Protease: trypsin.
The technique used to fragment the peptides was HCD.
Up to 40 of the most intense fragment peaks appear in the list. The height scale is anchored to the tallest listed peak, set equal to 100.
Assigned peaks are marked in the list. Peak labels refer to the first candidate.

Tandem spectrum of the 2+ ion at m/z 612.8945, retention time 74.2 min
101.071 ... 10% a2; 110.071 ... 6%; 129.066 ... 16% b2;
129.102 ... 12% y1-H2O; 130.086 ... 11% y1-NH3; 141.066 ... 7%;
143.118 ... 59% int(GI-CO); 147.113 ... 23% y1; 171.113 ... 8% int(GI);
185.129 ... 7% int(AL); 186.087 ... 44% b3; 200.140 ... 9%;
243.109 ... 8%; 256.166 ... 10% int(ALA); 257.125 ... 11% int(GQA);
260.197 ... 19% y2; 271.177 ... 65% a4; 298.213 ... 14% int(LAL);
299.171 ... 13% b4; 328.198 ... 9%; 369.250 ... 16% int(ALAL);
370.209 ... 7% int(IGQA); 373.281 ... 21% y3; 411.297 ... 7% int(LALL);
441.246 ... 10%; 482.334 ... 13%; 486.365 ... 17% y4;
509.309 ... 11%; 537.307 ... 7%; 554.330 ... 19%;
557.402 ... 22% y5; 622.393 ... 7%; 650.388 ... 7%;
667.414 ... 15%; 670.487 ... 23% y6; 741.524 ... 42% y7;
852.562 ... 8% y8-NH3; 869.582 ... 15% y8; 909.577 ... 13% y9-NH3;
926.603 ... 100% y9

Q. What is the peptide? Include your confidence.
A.
  AGGIGQALALLLK | high